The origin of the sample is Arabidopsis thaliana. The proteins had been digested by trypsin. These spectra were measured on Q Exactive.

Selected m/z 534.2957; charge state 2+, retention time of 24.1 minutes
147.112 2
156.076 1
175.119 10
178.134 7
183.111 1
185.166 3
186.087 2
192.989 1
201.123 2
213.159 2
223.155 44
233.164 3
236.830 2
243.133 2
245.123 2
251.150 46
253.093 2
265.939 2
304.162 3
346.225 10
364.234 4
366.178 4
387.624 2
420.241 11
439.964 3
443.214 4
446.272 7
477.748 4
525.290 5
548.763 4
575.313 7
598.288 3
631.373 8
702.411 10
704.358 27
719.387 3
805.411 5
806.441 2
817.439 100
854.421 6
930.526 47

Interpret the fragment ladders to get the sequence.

Since the precursor at m/z 534.2957 has charge 2+, its neutral mass is 1066.577 Da.

y series (read from the C-terminus; start 19.018, water plus a proton):
y1 175.119: +156.101 = R
y 446.272: +271.153 = a gap of unknown composition
y 575.313: +129.041 = E
y 704.358: +129.045 = E
y 817.439: +113.081 = L/I
y 930.526: +113.087 = L/I
The last y ion falls 137.06 short of MH+, which corresponds to H

We read the b series from the N-terminus, starting from a proton (1.007):
b2 251.150: +250.143 = possibly H + L/I
b3 364.234: +113.084 = L/I
b 806.441: +442.207 = a gap of unknown composition
Gap from the last b ion to MH+ - H2O: 243.13 = possibly D + K, or R + S

Joining the ladders at b 806.441 and y 446.272: 184.12 = possibly A + L/I
Joining the ladders at b 806.441 and y 175.119: 87.03 = S

The steps fix HLLEE(184.12 Da)SR, where a mass stands for residues that they leave open. Each L may be isoleucine.

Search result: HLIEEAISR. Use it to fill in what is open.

AI accounts for the 184.12 gap (calc. 184.121).
Peptide mass: 1066.577 Da (calculated).

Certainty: 99%
Marked peaks: y1 175.119, y4 446.272, y5 575.313, y6 704.358, y7 817.439, y8 930.526, b2 251.150, b3 364.234, b7 806.441, y2-NH3 245.123, b3-H2O 346.225, a2 223.155, precursor-H2O++ 525.290, IS-H2O internal 183.111, IS internal 201.123, IE internal 243.133, IEEA internal 443.214